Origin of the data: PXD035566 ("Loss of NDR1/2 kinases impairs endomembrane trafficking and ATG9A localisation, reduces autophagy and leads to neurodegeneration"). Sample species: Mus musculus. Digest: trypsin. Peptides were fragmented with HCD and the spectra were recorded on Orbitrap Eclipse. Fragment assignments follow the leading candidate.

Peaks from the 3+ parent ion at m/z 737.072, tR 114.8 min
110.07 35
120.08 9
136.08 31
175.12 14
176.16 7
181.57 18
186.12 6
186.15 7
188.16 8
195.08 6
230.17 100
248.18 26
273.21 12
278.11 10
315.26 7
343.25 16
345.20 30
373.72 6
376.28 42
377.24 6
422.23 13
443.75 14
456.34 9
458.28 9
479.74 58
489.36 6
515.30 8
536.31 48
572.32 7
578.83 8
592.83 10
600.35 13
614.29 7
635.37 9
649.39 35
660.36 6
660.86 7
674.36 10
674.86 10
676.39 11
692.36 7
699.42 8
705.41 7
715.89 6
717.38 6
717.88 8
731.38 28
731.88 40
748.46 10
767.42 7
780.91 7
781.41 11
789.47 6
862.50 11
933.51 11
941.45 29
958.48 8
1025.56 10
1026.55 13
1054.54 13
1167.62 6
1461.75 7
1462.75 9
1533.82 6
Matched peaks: 376.28 y1 +K[TMT6plex], 536.31 y2 +C[Carbamidomethyl], 649.39 y3 +I, 748.46 y4 +V, 862.50 y5 +N, 1025.56 y6 +Y, 345.20 b1 +[TMT6plex]-D, 458.28 b2 +L, 515.30 b3 +G, 572.32 b4 +G, 422.23 b6(2+) +RD, 958.48 b7 +D, 479.74 b7(2+), 592.83 b9(2+) +LL, 674.36 b10(2+) +Y, 1461.75 b11 +N, 731.38 b11(2+), 780.91 b12(2+) +V, 941.45 b7-17, 1054.54 b8-17, 1167.62 b9-17, 278.11 int(YN), 136.08 Imm-Y, 230.17 whole tag, 674.86 b10(2+) iso1, 731.88 b11(2+) iso1, 781.41 b12(2+) iso1, 1462.75 b11 iso1
Candidate peptides:
  [TMT6plex]-DLGGRDDLLYNVIC[Carbamidomethyl]K[TMT6plex] | 0.99
PTMs: a TMT 6/10/11-plex tag on the N-terminus, carbamidomethylation on C14 and a TMT 6/10/11-plex tag on K15 | Calculated monoisotopic mass: 2208.1978 Da | Explained intensity: 63% | Source protein: Ephrin type-B receptor 3 (Ephb3, P54754) | Residues: 356-370 | Protein's organism: Mus musculus | Measured neutral mass: 2208.194 Da